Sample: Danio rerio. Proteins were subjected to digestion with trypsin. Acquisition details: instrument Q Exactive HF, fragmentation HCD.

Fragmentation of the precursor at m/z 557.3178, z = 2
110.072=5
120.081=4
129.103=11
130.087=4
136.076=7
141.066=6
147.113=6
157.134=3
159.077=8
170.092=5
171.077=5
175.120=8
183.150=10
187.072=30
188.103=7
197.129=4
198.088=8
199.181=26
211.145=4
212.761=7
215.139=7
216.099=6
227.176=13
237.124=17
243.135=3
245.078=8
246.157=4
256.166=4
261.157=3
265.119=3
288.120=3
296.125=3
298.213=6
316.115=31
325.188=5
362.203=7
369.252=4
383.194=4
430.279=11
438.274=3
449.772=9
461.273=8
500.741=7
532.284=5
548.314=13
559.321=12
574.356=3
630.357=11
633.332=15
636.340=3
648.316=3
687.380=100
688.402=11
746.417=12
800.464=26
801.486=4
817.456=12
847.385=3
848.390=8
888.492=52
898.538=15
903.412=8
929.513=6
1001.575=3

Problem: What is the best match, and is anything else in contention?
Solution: QSPINIVTNK
Probability correct: 99%
Close rivals: nothing close

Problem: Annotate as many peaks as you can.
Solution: {"y_1-H2O+": 129.103, "y_1-NH3+": 130.087, "y_1+": 147.113, "a_2+": 188.103, "b_2-H2O+": 198.088, "b_2+": 216.099, "y_2+": 261.157, "b_3-NH3+": 296.125, "y_3+": 362.203, "y_8++": 449.772, "y_4+": 461.273, "p-H2O++": 548.314, "y_5+": 574.356, "b_6-NH3+": 636.340, "y_6+": 688.402, "y_7+": 801.486, "y_8+": 898.538}
Further peaks fit a co-eluting peptide: IIAALTAQASR (2+, m/z 557.83): y_1+ 175.120, b_2+ 227.176, b_3+ 298.213, b_4+ 369.252, y_5+ 532.284, y_6+ 633.332, y_7+ 746.417, y_8+ 817.456, y_9+ 888.492, y_10+ 1001.575